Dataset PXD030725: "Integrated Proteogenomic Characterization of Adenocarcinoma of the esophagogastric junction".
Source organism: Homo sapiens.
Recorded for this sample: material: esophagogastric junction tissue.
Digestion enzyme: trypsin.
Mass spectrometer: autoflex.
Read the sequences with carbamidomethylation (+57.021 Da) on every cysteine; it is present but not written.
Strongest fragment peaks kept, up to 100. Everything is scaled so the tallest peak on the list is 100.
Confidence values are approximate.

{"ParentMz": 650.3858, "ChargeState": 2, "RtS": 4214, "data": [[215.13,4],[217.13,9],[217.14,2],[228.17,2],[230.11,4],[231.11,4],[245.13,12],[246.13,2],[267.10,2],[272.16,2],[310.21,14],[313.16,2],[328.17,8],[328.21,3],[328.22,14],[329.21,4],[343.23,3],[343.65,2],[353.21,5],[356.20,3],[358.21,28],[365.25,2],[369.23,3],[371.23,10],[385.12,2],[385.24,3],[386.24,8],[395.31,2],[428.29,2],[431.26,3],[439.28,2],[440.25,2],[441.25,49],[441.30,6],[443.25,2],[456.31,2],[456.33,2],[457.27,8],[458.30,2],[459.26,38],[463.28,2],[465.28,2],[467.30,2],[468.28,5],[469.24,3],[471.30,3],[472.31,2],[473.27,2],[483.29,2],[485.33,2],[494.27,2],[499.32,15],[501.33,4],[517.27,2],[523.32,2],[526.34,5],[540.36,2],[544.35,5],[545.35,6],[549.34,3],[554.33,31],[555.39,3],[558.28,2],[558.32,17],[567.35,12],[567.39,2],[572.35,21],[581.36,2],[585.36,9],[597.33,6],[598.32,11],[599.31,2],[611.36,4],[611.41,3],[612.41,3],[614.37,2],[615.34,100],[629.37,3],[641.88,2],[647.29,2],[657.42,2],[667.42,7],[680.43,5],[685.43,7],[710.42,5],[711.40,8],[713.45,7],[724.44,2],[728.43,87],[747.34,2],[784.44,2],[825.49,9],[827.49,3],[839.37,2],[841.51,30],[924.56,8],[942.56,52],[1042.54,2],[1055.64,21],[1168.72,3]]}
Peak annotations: 459.26 (y4) | 827.49 (y8) | 228.17 (b2 +VK) | 386.24 (b4 +AS) | 473.27 (b5 +S) | 572.35 (b6 +V) | 629.37 (b7 +G) | 728.43 (b8 +V) | 841.51 (b9 +L) | 441.25 (y4-H2O) | 554.33 (b6-H2O) | 611.36 (b7-H2O) | 710.42 (b8-H2O) | 711.40 (b8-NH3) | 356.20 (b8-NH3++) | 641.88 (precursor-NH3++)
Potential peptides:
  VKASSVGVLSPQK, secure, 98%
PTMs: none; Calculated mass: 1298.7558 Da; Intensity explained: 35%; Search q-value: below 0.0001; Protein match: HMG domain-containing protein 4 (HMGXB4, Q9UGU5); Protein positions: 488-500